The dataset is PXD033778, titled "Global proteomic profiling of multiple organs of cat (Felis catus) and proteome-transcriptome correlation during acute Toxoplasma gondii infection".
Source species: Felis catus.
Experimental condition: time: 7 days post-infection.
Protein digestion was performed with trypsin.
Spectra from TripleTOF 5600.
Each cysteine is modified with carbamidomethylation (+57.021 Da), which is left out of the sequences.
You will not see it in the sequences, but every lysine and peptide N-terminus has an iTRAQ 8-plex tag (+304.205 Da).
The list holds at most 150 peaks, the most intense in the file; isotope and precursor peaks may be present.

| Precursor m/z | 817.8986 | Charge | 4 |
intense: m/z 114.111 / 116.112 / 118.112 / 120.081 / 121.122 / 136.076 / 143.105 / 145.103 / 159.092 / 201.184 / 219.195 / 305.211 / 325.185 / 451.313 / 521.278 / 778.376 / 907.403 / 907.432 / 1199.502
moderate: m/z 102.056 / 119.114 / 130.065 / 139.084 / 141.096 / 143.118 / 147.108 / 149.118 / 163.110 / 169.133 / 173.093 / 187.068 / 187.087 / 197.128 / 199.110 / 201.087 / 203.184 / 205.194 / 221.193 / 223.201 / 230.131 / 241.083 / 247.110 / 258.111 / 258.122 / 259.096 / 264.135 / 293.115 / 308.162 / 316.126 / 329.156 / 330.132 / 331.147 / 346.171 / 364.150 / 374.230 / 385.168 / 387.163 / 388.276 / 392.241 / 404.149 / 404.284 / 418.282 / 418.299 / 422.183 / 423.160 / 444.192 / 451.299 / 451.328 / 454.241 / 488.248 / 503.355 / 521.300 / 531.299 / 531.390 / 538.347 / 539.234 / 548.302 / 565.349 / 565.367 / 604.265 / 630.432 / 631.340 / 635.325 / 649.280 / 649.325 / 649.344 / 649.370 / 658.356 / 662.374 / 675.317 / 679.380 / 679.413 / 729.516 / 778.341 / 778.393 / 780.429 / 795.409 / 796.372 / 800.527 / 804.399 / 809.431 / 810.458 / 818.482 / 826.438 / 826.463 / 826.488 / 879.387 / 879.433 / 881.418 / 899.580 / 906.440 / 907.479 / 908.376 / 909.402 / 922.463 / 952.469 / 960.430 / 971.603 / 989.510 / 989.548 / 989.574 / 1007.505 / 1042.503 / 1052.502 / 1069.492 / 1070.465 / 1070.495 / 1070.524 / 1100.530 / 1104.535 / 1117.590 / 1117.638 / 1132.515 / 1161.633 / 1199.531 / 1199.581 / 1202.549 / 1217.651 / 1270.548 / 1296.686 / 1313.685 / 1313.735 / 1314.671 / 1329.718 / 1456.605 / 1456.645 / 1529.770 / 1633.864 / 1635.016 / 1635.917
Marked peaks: 451.313 -> y1 +K | 565.367 -> y2 +N | 679.413 -> y3 +N | 826.463 -> y4 +F | 989.548 -> y5 +Y | 1117.590 -> y6 +Q | 1313.735 -> y8 +PV | 392.241 -> b1 +S | 521.278 -> b2 +E | 649.344 -> b3 +Q | 778.393 -> b4 +E | 907.432 -> b5 +E | 1070.495 -> b6 +Y | 1199.531 -> b7 +E | 1456.645 -> b10 +AEG | 662.374 -> y3-NH3 | 809.431 -> y4-NH3 | 1296.686 -> y8-NH3 | 631.340 -> b3-H2O | 1052.502 -> b6-H2O | 879.433 -> a5 | 1042.503 -> a6 | 258.111 -> int. AEG | 325.185 -> int. PVQ | 330.132 -> int. EAE | 364.150 -> int. YEA | 488.248 -> int. PVQY | 102.056 -> E immonium | 136.076 -> Y immonium | 159.092 -> W immonium | 305.211 -> tag ion | 114.111 -> tag reporter | 116.112 -> tag reporter | 118.112 -> tag reporter | 119.114 -> tag reporter | 121.122 -> tag reporter
First choice: SEQEEYEAEGIAWEPVQYFNNK
Estimated confidence: 99%
Other contenders: -
Mods: only the fixed ones; Monoisotopic mass: 3267.5822 Da; Precursor mass error: -5.2 ppm; Share of listed intensity explained: 36%; Bond coverage: 15 of 21; Organism: Felis catus; Precursor neutral mass: 3267.565 Da; Residues the ladder does not order: A8-G10, I11-E14, P15-V16